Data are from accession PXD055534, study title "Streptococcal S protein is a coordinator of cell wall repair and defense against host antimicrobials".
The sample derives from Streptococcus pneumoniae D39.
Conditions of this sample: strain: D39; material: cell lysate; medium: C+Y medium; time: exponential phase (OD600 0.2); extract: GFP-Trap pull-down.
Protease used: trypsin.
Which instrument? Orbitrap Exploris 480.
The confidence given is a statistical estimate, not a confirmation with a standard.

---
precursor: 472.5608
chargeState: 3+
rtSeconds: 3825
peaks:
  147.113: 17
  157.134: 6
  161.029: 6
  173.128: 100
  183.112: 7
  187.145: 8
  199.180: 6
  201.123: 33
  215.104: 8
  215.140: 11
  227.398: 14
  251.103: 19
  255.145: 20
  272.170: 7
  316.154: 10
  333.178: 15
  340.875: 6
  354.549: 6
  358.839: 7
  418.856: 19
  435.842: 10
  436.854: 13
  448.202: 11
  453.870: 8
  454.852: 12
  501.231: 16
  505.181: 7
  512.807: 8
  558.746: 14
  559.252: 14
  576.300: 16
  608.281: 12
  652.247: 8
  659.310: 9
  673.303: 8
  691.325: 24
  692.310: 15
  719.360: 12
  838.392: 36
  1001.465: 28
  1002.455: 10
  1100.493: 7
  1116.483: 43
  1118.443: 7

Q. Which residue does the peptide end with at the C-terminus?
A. That is lysine (K).

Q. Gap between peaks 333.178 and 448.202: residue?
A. Subtraction gives 115.024, which matches the residue mass of aspartate (D) (115.027).

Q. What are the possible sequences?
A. VTVDYFDKDGEK (confidence 99%)

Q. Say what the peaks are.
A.
147.113  y1
173.128  a2
183.112  b2-H2O
201.123  b2
215.104  int(VD)
316.154  y3-NH3
333.178  y3
448.202  y4
501.231  y8 2+
558.746  y9 2+
559.252  y9 2+ M+1
576.300  y5
608.281  y10 2+
691.325  y6
838.392  y7
1001.465  y8
1116.483  y9

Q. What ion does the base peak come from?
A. mz=173.128; ion=a2; description=the first 2 residues (VT), charge 1+, minus CO

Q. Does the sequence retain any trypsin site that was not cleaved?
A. Missed after K8; count 1.